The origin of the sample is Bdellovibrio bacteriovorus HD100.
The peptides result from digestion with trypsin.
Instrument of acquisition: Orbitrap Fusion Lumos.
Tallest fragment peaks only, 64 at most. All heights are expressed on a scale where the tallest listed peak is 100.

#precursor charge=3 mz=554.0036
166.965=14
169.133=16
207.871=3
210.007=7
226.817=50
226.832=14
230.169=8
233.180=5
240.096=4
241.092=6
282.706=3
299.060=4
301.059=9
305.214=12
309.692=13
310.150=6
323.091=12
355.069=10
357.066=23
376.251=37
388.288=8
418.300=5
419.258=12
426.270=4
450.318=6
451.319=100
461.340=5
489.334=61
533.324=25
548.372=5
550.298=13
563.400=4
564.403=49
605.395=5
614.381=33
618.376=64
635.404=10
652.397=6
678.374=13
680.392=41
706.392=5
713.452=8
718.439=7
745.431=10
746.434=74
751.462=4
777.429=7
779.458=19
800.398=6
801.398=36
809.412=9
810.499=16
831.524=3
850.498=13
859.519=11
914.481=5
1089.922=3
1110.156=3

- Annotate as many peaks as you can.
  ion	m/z
intact tag	305.214
b1	418.300
y1	451.319
b2	533.324
y2	614.381
a3	652.397
b3	680.392
y3	713.452
a4	751.462
b4	779.458
y4	810.499
b5	850.498

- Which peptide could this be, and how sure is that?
  [TMTpro]-LDFVAPVYK[TMTpro]
Confidence: secure